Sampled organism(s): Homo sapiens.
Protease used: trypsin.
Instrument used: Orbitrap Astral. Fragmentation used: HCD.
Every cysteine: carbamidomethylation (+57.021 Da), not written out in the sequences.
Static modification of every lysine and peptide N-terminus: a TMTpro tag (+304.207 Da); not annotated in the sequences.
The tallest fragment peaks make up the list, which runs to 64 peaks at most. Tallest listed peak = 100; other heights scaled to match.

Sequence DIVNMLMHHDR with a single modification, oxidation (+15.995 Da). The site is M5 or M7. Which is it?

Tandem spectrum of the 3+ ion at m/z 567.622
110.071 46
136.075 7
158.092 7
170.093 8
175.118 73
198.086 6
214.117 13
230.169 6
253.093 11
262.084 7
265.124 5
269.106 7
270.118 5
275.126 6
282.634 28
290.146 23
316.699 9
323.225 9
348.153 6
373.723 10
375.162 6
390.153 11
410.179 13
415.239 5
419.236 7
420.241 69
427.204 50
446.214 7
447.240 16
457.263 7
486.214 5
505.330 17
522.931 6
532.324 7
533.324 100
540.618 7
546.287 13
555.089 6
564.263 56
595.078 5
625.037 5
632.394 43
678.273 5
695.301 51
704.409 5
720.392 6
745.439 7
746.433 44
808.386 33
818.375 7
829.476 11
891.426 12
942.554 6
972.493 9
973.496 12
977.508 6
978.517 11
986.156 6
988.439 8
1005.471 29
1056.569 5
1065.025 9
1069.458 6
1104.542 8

A modification at M5 accounts for y(5)++ at 348.153, y(5)+ at 695.301 and y(6)+ at 808.386, whereas one at M7 does not. M5 is the modified position, so the peptide reads DIVNM[Oxidation]LMHHDR.

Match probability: 99%
Assigned peaks: 110.071: immonium H, 158.092: y(1)-NH3+, 175.118: y(1)+, 214.117: int(VN), 253.093: int(HD), 262.084: int(NM[Oxidation]), 269.106: int(MH), 275.126: int(HH), 282.634: y(4)++, 290.146: y(2)+, 348.153: y(5)++, 390.153: int(HHD), 410.179: y(3)-NH3+, 420.241: b(1)+, 427.204: y(3)+, 505.330: a(2)+, 533.324: b(2)+, 546.287: precursor-CH4SO+++, 564.263: y(4)+, 632.394: b(3)+, 678.273: y(5)-NH3+, 695.301: y(5)+, 746.433: b(4)+, 808.386: y(6)+, 829.476: b(5)-CH4SO+, 891.426: y(7)-CH4SO+, 942.554: b(6)-CH4SO+, 1005.471: y(8)-CH4SO+, 1069.458: y(8)+